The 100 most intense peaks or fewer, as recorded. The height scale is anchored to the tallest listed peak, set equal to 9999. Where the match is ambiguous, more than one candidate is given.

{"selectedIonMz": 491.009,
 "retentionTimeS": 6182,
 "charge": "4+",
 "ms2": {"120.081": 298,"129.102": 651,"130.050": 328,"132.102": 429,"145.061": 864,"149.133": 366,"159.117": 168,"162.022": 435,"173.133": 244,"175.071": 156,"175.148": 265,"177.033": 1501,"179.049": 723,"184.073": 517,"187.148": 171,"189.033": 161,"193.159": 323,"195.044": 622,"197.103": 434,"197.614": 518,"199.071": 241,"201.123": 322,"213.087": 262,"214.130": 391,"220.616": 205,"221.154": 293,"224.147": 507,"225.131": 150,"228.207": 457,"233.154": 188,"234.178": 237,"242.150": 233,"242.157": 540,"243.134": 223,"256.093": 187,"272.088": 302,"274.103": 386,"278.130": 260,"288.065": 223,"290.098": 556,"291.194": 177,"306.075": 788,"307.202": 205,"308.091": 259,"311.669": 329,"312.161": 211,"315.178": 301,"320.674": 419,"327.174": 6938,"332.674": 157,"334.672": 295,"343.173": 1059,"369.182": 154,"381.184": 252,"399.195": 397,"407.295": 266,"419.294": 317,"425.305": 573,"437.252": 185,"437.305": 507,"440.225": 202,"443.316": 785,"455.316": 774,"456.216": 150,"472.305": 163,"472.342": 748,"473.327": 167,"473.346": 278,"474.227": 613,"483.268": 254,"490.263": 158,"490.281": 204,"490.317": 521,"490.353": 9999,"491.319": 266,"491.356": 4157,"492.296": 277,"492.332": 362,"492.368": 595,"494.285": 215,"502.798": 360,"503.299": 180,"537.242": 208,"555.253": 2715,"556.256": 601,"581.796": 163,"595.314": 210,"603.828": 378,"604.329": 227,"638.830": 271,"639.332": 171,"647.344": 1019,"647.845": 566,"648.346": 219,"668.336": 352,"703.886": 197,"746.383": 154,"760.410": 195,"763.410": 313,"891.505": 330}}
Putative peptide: GREPDLSSDIKERFAQL
Match confidence: 0.99
Calculated mass: 1960.0014 Da; Explained intensity: 24%; Cleavages seen: 10 of 16; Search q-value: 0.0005; Precursor neutral mass: 1960.007 Da; Residues the ladder does not order: G1-R2, S8-D9, E12-Q16
Annotated peaks: Imm-F at 120.081, y1 at 132.102, b2-NH3 at 197.103, b2 at 214.130, b4 2+ at 220.616, y2-H2O at 242.150, y2-NH3 at 243.134, internal SSD-H2O at 272.088, b5 2+ at 278.130, internal SSD at 290.098, a3 at 315.178, b6 2+ at 334.672, b3 at 343.173, b7-H2O 2+ at 369.182, y7-H2O 2+ at 437.252, b4 at 440.225, y8-NH3 2+ at 494.285, y8 2+ at 502.798, y8 2+ isotope at 503.299, b5-H2O at 537.242, b5 at 555.253, b5 isotope at 556.256, y10-NH3 2+ at 595.314, y10 2+ at 603.828, y10 2+ isotope at 604.329, y11-NH3 2+ at 638.830, y11-NH3 2+ isotope at 639.332, y11 2+ at 647.344, y11 2+ isotope at 647.845, y11 2+ 2nd isotope at 648.346, b6 at 668.336, y12 2+ at 703.886, y6-NH3 at 746.383, y6 at 763.410, y7 at 891.505

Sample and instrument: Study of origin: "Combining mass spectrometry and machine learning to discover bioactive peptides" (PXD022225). Sample species: Mus musculus. Heat-stabilized tissue extracted with 0.5% acetic acid or 6 M urea, 10 kDa MWCO filtration, C8 StageTips, no reduction/alkylation; nano-LC C18 160 min gradient on Q Exactive/QE HF, top6 HCD DDA. Recorded for this sample: material: liver; strain: C57BL/KS; genotype: Lepr db/+; health: lean control; time: age 15 weeks. Keep in mind that nobody digested this sample with a protease before measuring it. Acquired with HCD fragmentation.